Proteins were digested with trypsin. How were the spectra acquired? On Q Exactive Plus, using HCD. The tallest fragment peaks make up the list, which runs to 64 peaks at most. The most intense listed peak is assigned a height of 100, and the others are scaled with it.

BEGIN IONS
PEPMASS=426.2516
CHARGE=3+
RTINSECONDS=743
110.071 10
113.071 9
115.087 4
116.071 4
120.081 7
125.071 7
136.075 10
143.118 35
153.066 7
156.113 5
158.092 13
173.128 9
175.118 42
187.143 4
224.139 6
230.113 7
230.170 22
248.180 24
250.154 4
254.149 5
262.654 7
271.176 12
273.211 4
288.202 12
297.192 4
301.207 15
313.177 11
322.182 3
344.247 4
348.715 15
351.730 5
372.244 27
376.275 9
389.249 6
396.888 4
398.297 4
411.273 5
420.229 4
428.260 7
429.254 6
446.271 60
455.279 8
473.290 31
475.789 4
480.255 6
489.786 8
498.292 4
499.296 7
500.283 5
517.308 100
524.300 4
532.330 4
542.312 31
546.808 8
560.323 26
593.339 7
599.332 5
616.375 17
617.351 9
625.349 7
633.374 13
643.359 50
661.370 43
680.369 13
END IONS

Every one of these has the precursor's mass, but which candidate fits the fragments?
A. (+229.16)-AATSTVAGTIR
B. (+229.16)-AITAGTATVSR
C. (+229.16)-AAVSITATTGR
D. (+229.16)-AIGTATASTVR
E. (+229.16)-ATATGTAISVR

Option A. Count of matched b and y ions: 11 for A, 2 for B, 3 for C, 2 for D and 3 for E.

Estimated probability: 99%
Identified fragments: y(1) (175.118), y(2) (288.202), y(3) (389.249), y(4) (446.271), y(5) (517.308), y(6) (616.375), b(1) (301.207), b(2) (372.244), b(3) (473.290), b(4) (560.323), b(5) (661.370), y(1)-NH3 (158.092), y(2)-NH3 (271.176), y(4)-H2O (428.260), y(5)-H2O (499.296), y(5)-NH3 (500.283), y(5)-H2O++ (250.154), y(10)-NH3++ (480.255), b(3)-H2O (455.279), b(4)-H2O (542.312), b(5)-H2O (643.359), a(1) (273.211), a(2) (344.247), a(4) (532.330), a(5) (633.374), internal AGT (230.113), cleaved tag (230.170)